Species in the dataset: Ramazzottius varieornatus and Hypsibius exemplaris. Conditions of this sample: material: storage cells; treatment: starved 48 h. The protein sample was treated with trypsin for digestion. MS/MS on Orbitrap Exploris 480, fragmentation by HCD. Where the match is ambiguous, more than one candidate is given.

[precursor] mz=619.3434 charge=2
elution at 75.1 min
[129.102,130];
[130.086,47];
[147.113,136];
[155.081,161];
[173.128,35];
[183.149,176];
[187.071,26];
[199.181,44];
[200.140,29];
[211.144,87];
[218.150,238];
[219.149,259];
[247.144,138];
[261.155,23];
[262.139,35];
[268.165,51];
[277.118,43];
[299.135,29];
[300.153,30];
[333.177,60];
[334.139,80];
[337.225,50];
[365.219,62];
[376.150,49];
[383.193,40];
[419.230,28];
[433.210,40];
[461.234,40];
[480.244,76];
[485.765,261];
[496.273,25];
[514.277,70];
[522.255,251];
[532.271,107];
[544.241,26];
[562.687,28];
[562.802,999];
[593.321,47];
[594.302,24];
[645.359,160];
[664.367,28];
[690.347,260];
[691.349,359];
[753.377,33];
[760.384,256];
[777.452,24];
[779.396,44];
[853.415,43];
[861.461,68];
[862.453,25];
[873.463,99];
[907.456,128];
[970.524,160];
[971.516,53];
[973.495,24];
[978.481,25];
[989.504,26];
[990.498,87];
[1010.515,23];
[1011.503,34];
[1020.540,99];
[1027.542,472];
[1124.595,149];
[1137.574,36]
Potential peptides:
#1 IPGPIDLAQDAK: 99%
Mods: none
Elemental formula: C55H92N14O18
Calculated monoisotopic mass: 1236.6714 Da
Mass error: +0.7 ppm
Intensity explained: 63%
Bond coverage: 11 of 11
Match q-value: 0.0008
Source protein: Uncharacterized protein (RvY_01083-1, A0A1D1UF25)
Protein positions: 22-33
Protein's organism: Ramazzottius varieornatus
Peaks accounted for: {"y_1-H2O+": 129.102, "y_1-NH3+": 130.086, "y_1+": 147.113, "internal PG": 155.081, "a_2+": 183.149, "internal DA": 187.071, "y_2-H2O+": 200.140, "b_2+": 211.144, "y_2+": 218.150, "b_3+": 268.165, "y_3+": 333.177, "a_4+": 337.225, "b_4+": 365.219, "internal GPID": 383.193, "y_4+": 461.234, "internal PGPID": 480.244, "y_9++": 485.765, "y_10++": 514.277, "y_5+": 532.271, "y_11++": 562.802, "y_6+": 645.359, "y_7+": 760.384, "b_8+": 777.452, "y_8+": 873.463, "y_9+": 970.524, "y_10-NH3+": 1010.515, "b_10+": 1020.540, "y_10+": 1027.542, "y_11+": 1124.595}